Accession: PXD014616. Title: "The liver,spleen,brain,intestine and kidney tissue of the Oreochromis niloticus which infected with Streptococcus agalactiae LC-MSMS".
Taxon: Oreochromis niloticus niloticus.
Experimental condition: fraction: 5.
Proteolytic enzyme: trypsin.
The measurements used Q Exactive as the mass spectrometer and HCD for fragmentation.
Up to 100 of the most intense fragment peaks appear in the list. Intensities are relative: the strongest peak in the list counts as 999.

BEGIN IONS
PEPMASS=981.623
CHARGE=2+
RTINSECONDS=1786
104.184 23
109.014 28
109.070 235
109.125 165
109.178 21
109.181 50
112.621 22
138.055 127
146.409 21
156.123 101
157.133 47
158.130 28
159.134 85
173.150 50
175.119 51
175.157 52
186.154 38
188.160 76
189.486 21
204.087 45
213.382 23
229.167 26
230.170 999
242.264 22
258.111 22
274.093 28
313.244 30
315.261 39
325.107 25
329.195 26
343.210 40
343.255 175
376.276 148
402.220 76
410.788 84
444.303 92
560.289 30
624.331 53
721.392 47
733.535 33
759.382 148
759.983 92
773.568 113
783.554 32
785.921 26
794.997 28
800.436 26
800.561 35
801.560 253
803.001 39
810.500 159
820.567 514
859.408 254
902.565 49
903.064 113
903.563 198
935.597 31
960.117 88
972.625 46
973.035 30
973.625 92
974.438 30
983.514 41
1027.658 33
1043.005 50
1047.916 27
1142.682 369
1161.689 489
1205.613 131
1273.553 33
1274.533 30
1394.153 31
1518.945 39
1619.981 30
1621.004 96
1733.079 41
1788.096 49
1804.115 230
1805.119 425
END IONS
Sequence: [+229.1629]-LTK[+229.1629]PEDSK[+229.1629]K[+229.1629]
Confidence: very high, 99%
Alternatives: none close
Calculated monoisotopic mass: 1961.2333 Da | Matched intensity: 47% | Bonds covered: 7 of 8 | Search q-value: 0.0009 | From protein: H1.0 linker histone (LOC100699085, A0A669BKT5) | Taxon: Oreochromis niloticus | Observed mass: 1961.231 Da | Order not fixed by the main ion series: P4-E5
Ions assigned: tag ion 230.170, a1 315.261, b1 343.255, y1 376.276, b2 444.303, y2 733.535, y7 2+ 759.983, a3 773.568, b3-H2O 783.554, b3 801.560, y8 2+ 810.500, y3 820.567, y4 935.597, precursor-H2O 2+ 972.625, b5 1027.658, b6 1142.682, y6 1161.689, y7 1518.945, y8 1619.981